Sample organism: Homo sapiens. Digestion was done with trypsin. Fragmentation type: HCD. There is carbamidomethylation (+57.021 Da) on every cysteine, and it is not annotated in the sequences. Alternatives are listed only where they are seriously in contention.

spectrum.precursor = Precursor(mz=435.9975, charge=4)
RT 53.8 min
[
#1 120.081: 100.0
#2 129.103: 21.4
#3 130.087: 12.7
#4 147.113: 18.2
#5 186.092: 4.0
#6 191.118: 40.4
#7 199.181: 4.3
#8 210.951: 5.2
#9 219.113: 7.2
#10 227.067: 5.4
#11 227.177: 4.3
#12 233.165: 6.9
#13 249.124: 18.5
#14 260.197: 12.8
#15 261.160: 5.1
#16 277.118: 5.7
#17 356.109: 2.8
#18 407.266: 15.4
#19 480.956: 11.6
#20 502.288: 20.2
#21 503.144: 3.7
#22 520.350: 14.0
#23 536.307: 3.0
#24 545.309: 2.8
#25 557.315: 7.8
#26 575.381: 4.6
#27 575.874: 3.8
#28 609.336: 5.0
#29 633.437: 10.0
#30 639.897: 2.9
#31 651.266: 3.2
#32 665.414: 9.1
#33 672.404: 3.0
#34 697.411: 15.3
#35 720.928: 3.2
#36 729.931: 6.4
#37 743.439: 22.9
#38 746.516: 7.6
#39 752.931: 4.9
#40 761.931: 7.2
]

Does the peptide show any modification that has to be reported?
Yes, it carries oxidation on M6.

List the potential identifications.
AFEDEM(+15.99)KKLLLFLK
Chance of being right: 99%
Lower-ranked matches: none in contention

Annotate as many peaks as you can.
[(120.081, "immonium F"), (129.103, "y1-H2O"), (130.087, "y1-NH3"), (147.113, "y1"), (191.118, "a2"), (199.181, "int(LL-CO)"), (219.113, "b2"), (227.177, "int(LL)"), (233.165, "int(LF-CO)"), (249.124, "int(FE-CO)"), (260.197, "y2"), (261.160, "int(LF)"), (277.118, "int(FE)"), (407.266, "y3"), (520.350, "y4"), (557.315, "y13+++"), (575.381, "y9++"), (633.437, "y5"), (639.897, "y10++"), (665.414, "y11-CH4SO++"), (697.411, "y11++"), (729.931, "y12-CH4SO++"), (746.516, "y6"), (752.931, "y12-H2O++"), (761.931, "y12++")]

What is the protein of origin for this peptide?
eIF5-mimic protein 1 (BZW2, Q9Y6E2), residues 128 to 141.

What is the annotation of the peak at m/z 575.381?
The peak at m/z 575.381 is the ion y9++, which here means the last 9 residues (MKKLLLFLK), charge 2+.

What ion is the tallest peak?
m/z 120.081 = immonium F; the immonium ion of phenylalanine.